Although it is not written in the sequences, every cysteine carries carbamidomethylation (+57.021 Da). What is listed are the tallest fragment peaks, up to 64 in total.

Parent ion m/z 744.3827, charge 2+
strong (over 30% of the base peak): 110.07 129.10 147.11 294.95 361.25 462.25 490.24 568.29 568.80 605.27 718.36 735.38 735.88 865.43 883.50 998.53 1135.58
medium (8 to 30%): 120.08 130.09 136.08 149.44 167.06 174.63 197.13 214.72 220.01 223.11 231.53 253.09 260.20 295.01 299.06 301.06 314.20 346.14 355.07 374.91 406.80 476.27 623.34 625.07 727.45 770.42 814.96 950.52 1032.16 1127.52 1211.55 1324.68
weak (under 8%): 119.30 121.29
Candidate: [Gln->pyro-Glu]-QLQHDLFFDTLK
Confidence in the match: near certain
Formula: C70H102N16O20; Calculated mass: 1486.7456 Da; Precursor error: +3.5 ppm; Protein: Glycine dehydrogenase (decarboxylating), mitochondrial (GLDC, P23378); Protein's organism: Homo sapiens; Order taken from the database: Q1-Q3
Marked peaks: 147.11 -> y1, 260.20 -> y2, 361.25 -> y3, 476.27 -> y4, 623.34 -> y5, 770.42 -> y6, 883.50 -> y7, 998.53 -> y8, 1135.58 -> y9, 568.29 -> y9^2, 490.24 -> b4, 605.27 -> b5, 718.36 -> b6, 865.43 -> b7, 1127.52 -> b9, 129.10 -> y1-H2O, 130.09 -> y1-NH3, 1211.55 -> b10-NH3, 197.13 -> a2, 462.25 -> a4, 735.38 -> parent-H2O^2, 735.88 -> parent-NH3^2, 253.09 -> internal-HD, 110.07 -> Imm-H, 120.08 -> Imm-F, 568.80 -> y9^2 13C

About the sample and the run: In terms of species, the sample is from Homo sapiens. Fragmentation by HCD.